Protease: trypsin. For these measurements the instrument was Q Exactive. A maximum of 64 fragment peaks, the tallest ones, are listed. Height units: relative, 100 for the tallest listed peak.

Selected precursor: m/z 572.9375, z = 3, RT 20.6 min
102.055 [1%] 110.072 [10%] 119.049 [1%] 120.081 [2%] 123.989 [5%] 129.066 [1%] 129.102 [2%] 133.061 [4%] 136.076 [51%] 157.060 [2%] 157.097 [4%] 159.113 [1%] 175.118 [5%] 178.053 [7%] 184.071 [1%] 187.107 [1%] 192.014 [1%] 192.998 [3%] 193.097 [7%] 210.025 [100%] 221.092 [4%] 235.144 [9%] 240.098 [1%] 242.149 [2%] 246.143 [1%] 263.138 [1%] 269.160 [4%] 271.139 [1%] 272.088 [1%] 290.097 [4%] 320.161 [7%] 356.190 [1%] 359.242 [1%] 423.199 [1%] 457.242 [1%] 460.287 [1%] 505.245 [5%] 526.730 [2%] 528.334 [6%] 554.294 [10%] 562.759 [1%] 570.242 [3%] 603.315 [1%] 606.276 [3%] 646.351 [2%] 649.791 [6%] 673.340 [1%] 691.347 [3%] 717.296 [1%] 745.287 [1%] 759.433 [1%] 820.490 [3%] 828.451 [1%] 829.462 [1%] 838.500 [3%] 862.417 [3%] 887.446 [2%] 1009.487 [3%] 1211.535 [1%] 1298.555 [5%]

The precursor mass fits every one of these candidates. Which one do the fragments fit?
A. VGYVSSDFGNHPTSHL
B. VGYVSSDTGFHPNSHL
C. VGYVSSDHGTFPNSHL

A.

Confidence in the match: 0.99
Explained peaks:
- y2 +HL, 269.160
- y3 +S, 356.190
- y4 +T, 457.242
- y5 +P, 554.294
- y6 +H, 691.347
- y8 +GN, 862.417
- y9 +F, 1009.487
- y9 2+, 505.245
- y10 2+ +D, 562.759
- y11 +S, 1211.535
- y11 2+, 606.276
- y12 2+ +S, 649.791
- b2 +VG, 157.097
- b3 +Y, 320.161
- y6-H2O, 673.340
- y8-NH3 2+, 423.199
- a2, 129.102
- int SSD-H2O, 272.088
- int SSD, 290.097
- immonium H, 110.072
- immonium F, 120.081
- immonium Y, 136.076